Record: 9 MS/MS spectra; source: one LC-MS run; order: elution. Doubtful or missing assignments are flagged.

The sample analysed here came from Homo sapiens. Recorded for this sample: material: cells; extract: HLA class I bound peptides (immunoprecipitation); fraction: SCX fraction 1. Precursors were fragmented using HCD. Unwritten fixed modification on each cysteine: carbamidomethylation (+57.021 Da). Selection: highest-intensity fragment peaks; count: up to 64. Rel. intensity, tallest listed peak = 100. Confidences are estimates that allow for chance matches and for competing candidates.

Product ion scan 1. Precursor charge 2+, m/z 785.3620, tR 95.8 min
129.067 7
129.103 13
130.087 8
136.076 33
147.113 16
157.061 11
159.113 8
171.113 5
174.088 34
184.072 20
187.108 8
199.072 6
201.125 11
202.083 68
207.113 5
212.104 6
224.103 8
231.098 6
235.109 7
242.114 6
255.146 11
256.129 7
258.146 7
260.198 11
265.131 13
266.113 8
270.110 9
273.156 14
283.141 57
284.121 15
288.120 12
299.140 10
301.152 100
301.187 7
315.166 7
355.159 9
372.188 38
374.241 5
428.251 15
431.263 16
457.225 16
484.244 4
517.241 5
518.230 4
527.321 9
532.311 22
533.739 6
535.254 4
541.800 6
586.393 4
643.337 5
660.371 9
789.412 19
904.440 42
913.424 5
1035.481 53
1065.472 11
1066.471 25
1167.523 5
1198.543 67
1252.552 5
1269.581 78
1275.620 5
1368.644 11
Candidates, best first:
1. NSVAYMDQ(deam)QTGNLK, strong
Modifications: deamidation on Q8; Observed mass: 1568.709 Da
Peak identities:
* 129.10 = y1-H2O
* 130.09 = y1-NH3
* 136.08 = Imm-Y
* 147.11 = y1
* 159.11 = int. SV-CO
* 171.11 = int. VA
* 174.09 = a2
* 184.07 = b2-H2O
* 187.11 = int. SV
* 202.08 = b2
* 207.11 = int. AY-CO
* 235.11 = int. AY
* 258.15 = int. SVA
* 260.20 = y2
* 273.16 = a3
* 283.14 = b3-H2O
* 301.15 = b3
* 355.16 = b4-NH3
* 372.19 = b4
* 374.24 = y3
* 431.26 = y4
* 517.24 = b5-H2O
* 518.23 = b5-NH3
* 532.31 = y5
* 535.25 = b5
* 643.34 = y6-NH3
* 660.37 = y6
* 789.41 = y7
* 904.44 = y8
* 1035.48 = y9
* 1198.54 = y10
* 1252.55 = y11-NH3
* 1269.58 = y11
* 1368.64 = y12

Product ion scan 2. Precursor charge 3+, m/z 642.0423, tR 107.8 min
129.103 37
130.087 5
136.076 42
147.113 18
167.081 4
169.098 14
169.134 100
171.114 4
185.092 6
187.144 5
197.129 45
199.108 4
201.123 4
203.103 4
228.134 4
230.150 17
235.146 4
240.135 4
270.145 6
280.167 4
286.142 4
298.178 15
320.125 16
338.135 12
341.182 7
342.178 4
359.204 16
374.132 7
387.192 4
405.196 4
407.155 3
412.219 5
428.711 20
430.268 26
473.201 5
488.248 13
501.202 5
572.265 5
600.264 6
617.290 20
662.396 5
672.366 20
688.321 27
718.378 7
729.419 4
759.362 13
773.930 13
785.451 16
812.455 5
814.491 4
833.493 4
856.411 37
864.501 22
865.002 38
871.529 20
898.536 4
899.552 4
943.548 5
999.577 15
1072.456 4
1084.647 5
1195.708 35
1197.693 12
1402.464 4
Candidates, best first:
1. PVTTTTKPVTIINQPSVK, very strong
Modifications: none; Observed mass: 1923.105 Da
Peak identities:
* 129.10 = y1-H2O
* 130.09 = y1-NH3
* 147.11 = y1
* 169.13 = a2
* 197.13 = b2
* 280.17 = b3-H2O
* 298.18 = b3
* 405.20 = int. TTTT
* 412.22 = int. QPSV
* 430.27 = y4
* 662.40 = y12^2+
* 672.37 = y6
* 729.42 = b7
* 785.45 = y7
* 864.50 = y16^2+
* 865.00 = y16^2+ 13C
* 898.54 = y8
* 999.58 = y9
* 1195.71 = y11

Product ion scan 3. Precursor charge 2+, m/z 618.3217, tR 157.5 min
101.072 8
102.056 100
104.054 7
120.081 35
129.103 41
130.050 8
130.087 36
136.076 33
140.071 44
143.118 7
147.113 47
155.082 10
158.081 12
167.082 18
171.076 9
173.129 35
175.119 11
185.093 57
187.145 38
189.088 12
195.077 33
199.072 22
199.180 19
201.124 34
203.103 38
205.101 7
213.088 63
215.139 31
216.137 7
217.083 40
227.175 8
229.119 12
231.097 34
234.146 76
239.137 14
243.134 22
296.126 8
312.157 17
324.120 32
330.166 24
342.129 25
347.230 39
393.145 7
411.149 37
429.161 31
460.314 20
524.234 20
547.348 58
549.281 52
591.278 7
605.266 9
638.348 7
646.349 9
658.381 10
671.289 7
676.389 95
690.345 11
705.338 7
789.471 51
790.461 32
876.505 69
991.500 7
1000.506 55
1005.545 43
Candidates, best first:
1. Q(deam)TESLESLLSK, very strong
Modifications: deamidation on Q1; Observed mass: 1234.629 Da
Peak identities:
* 102.06 = a1
* 129.10 = y1-H2O
* 130.09 = y1-NH3
* 147.11 = y1
* 173.13 = int. SL-CO
* 189.09 = int. ES-CO
* 199.07 = int. ES-H2O
* 199.18 = int. LL-CO
* 201.12 = int. SL
* 203.10 = a2
* 213.09 = b2-H2O
* 215.14 = int. LE-CO
* 216.14 = y2-H2O
* 217.08 = int. ES
* 227.18 = int. LL
* 231.10 = b2
* 234.15 = y2
* 243.13 = int. LE
* 312.16 = int. ESL-H2O
* 330.17 = int. ESL
* 342.13 = b3-H2O
* 347.23 = y3
* 429.16 = b4-H2O
* 460.31 = y4
* 547.35 = y5
* 658.38 = y6-H2O
* 671.29 = b6-H2O
* 676.39 = y6
* 789.47 = y7
* 876.51 = y8
* 1005.55 = y9

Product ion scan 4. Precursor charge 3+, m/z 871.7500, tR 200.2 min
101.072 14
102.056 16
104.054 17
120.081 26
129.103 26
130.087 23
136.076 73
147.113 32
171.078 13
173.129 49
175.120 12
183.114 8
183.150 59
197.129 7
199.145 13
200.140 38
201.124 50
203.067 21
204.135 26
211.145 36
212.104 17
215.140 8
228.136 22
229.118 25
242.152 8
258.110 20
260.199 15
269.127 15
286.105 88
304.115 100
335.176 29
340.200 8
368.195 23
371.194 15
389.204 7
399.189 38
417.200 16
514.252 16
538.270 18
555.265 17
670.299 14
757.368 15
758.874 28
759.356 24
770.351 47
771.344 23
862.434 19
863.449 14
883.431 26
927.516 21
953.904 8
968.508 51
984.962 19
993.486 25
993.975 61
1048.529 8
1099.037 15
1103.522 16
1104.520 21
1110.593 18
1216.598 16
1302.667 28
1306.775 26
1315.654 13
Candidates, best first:
1. SDTIPIPN(deam)GVVTNNSGYITNGYMGK, moderate
2. SDTIPIPNGVVTN(deam)NSGYITNGYMGK, very weak
3. SDTIPIPNGVVTNN(deam)SGYITNGYMGK, very weak
Observed mass: 2612.228 Da
Peak identities (top candidate):
* 104.05 = Imm-M
* 129.10 = y1-H2O
* 130.09 = y1-NH3
* 136.08 = Imm-Y
* 147.11 = y1
* 173.13 = int. VT-CO
* 183.11 = int. VT-H2O
* 183.15 = int. IP-CO
* 197.13 = int. TI-H2O
* 199.15 = int. VV
* 201.12 = int. VT
* 203.07 = b2
* 204.14 = y2
* 211.15 = int. IP
* 215.14 = int. TI
* 286.11 = b3-H2O
* 304.12 = b3
* 335.18 = y3
* 371.19 = int. N(deam)GVV
* 389.20 = a4
* 399.19 = b4-H2O
* 417.20 = b4
* 514.25 = b5
* 555.27 = y5
* 770.35 = y7
* 883.43 = y8
* 984.96 = y19-H2O^2+
* 993.98 = y19^2+
* 1099.04 = y21^2+
* 1103.52 = y10
* 1104.52 = y10 13C

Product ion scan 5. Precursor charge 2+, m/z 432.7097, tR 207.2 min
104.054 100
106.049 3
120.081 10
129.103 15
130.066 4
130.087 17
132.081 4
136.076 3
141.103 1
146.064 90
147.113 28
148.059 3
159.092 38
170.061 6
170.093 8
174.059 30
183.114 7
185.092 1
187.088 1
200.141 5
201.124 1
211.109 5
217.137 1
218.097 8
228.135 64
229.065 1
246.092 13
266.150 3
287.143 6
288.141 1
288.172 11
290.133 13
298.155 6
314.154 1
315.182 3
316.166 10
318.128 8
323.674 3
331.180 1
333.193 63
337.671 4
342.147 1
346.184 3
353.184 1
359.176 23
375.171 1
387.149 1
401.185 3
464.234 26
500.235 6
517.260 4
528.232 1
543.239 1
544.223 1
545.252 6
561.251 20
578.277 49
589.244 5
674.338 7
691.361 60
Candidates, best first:
1. (ac)-MLNMWK, very strong
Modifications: acetylation on the N-terminus; Observed mass: 863.405 Da
Peak identities:
* 104.05 = Imm-M
* 129.10 = y1-H2O
* 130.09 = y1-NH3
* 146.06 = a1
* 147.11 = y1
* 159.09 = Imm-W
* 174.06 = b1
* 200.14 = int. LN-CO
* 218.10 = int. NM-CO
* 228.14 = int. LN
* 246.09 = int. NM
* 287.14 = b2
* 290.13 = int. MW-CO
* 315.18 = y2-H2O
* 316.17 = y2-NH3
* 318.13 = int. MW
* 333.19 = y2
* 337.67 = y5-NH3^2+
* 346.18 = y5^2+
* 359.18 = int. LNM
* 401.19 = b3
* 464.23 = y3
* 545.25 = int. LNMW
* 561.25 = y4-NH3
* 578.28 = y4
* 674.34 = y5-NH3
* 691.36 = y5

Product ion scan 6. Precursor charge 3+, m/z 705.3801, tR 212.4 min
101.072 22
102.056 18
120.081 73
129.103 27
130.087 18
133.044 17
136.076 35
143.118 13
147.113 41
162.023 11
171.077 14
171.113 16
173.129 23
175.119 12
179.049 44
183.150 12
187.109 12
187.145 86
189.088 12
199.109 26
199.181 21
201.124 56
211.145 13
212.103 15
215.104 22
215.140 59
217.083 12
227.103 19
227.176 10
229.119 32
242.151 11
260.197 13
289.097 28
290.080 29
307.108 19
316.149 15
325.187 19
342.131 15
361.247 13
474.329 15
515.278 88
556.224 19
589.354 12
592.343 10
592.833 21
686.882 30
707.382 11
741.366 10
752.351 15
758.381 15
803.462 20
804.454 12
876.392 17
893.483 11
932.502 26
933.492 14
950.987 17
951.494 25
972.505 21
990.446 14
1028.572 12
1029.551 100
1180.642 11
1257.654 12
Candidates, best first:
1. TILSNQTVDIPEN(deam)VDITLK, very strong
Modifications: deamidation on N13; Observed mass: 2113.118 Da
Peak identities:
* 101.07 = Imm-Q
* 102.06 = Imm-E
* 129.10 = y1-H2O
* 130.09 = y1-NH3
* 147.11 = y1
* 187.15 = a2
* 215.14 = b2
* 260.20 = y2
* 316.15 = int. TVD
* 342.13 = int. PEN(deam)
* 361.25 = y3
* 474.33 = y4
* 515.28 = y9^2+
* 556.22 = int. PEN(deam)VD
* 589.35 = y5
* 803.46 = y7
* 932.50 = y8
* 972.51 = b9
* 1029.55 = y9
* 1257.65 = y11

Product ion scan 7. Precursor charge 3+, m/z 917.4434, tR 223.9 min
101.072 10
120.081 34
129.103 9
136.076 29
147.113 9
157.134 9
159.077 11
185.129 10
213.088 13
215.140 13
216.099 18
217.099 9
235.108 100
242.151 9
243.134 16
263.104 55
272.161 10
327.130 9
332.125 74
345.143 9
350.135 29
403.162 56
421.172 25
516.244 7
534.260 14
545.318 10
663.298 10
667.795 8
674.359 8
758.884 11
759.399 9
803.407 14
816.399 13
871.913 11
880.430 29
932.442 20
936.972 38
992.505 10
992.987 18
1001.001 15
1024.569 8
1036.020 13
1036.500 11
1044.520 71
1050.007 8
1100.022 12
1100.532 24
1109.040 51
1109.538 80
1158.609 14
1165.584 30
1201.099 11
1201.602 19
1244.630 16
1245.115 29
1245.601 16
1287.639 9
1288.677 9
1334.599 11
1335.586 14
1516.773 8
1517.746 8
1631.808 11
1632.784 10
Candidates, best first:
1. DFSALESQLQDTQELLQ(deam)EENRQK, very strong
Modifications: deamidation on Q17; Observed mass: 2749.308 Da
Peak identities:
* 101.07 = Imm-Q
* 120.08 = Imm-F
* 129.10 = y1-H2O
* 147.11 = y1
* 157.13 = int. AL-CO
* 159.08 = int. SA
* 185.13 = int. AL
* 215.14 = int. LE-CO
* 216.10 = int. SQ
* 235.11 = a2
* 242.15 = int. QL
* 243.13 = int. LE
* 263.10 = b2
* 272.16 = int. SAL
* 327.13 = int. ESQ-H2O
* 332.13 = b3-H2O
* 345.14 = int. ESQ
* 350.14 = b3
* 403.16 = b4-H2O
* 421.17 = b4
* 516.24 = b5-H2O
* 534.26 = b5
* 545.32 = y4
* 663.30 = b6
* 674.36 = y5
* 758.88 = y12^2+
* 803.41 = y6
* 816.40 = y13^2+
* 871.91 = y14-NH3^2+
* 880.43 = y14^2+
* 932.44 = y7
* 936.97 = y15^2+
* 1001.00 = y16^2+
* 1044.52 = y17^2+
* 1100.02 = y18-H2O^2+
* 1100.53 = y18-NH3^2+
* 1109.04 = y18^2+
* 1109.54 = y18^2+ 13C
* 1158.61 = y9
* 1165.58 = y19^2+
* 1201.10 = y20^2+
* 1201.60 = y20^2+ 13C
* 1244.63 = y21^2+
* 1516.77 = y12
* 1631.81 = y13

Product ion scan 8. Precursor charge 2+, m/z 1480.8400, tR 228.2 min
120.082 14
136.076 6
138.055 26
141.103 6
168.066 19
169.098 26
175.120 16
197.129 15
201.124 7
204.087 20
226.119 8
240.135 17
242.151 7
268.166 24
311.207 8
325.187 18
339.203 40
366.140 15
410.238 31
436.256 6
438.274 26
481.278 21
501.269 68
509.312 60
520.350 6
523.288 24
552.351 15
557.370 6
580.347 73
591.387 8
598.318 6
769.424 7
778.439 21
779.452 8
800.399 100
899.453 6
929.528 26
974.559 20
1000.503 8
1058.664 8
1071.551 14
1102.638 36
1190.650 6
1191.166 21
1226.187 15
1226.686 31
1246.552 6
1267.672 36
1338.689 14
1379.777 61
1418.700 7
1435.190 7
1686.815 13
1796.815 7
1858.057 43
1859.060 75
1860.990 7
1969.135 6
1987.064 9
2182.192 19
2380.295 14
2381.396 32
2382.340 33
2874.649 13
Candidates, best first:
1. APAVAVAPTPVQPPIIVAPVATVPAMPQEK at M+1, strong
Modifications: none; Observed mass: 2959.665 Da (M+1 peak)
Peak identities:
* 141.10 = a2
* 169.10 = b2
* 197.13 = int. PV
* 201.12 = int. TV
* 226.12 = int. QP
* 240.14 = b3
* 242.15 = int. AVA
* 268.17 = int. PAV
* 311.21 = a4
* 325.19 = int. PVQ
* 339.20 = b4
* 410.24 = b5
* 436.26 = int. QPPI
* 438.27 = int. PAVAV
* 501.27 = y4
* 509.31 = b6
* 520.35 = int. PPIIV
* 523.29 = int. PTPVQ
* 552.35 = a7
* 580.35 = b7
* 591.39 = int. PPIIVA
* 778.44 = b9
* 800.40 = y7
* 899.45 = y8
* 929.53 = y18^2+
* 974.56 = b11
* 1000.50 = y9
* 1071.55 = y10
* 1102.64 = b12
* 1190.65 = y23^2+
* 1226.19 = y24^2+
* 1226.69 = y24^2+ 13C
* 1267.67 = y12
* 1338.69 = y13
* 1858.06 = y18
* 1859.06 = y18 13C
* 2182.19 = y21
* 2380.30 = y23

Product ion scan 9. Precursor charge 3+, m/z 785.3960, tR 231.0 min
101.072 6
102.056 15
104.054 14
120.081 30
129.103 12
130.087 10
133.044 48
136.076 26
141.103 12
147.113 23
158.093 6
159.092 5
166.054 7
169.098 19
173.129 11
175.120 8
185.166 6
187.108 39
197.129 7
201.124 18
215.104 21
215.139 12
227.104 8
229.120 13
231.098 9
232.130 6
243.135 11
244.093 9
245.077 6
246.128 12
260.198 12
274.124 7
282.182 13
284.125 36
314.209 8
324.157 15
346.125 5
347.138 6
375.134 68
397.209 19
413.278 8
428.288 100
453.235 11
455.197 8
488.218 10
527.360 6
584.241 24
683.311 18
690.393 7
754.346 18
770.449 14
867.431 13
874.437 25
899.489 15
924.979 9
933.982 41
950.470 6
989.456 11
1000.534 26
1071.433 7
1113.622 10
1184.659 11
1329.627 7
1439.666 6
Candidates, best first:
1. N(deam)VCLPPEMEVALTEDQVPALK, very strong
Modifications: deamidation on N1; Observed mass: 2353.166 Da
Peak identities:
* 101.07 = Imm-Q
* 102.06 = Imm-E
* 104.05 = Imm-M
* 129.10 = y1-H2O
* 130.09 = y1-NH3
* 133.04 = Imm-C(cam)
* 141.10 = int. PA-CO
* 147.11 = y1
* 169.10 = int. PA
* 187.11 = a2
* 197.13 = int. VP
* 201.12 = int. EV-CO
* 215.10 = b2
* 215.14 = int. LT
* 227.10 = int. PE
* 229.12 = int. EV
* 231.10 = int. TE
* 244.09 = int. DQ
* 245.08 = int. ED
* 246.13 = int. CL-CO
* 260.20 = y2
* 274.12 = int. CL
* 282.18 = int. PAL
* 314.21 = y3-NH3
* 324.16 = int. PPE
* 346.13 = int. TED
* 347.14 = a3
* 375.13 = b3
* 428.29 = y4
* 455.20 = int. PPEM
* 488.22 = b4
* 527.36 = y5
* 584.24 = int. PPEME
* 683.31 = int. PPEMEV
* 770.45 = y7
* 899.49 = y8
* 924.98 = y17-H2O^2+
* 933.98 = y17^2+
* 1000.53 = y9
* 1113.62 = y10
* 1184.66 = y11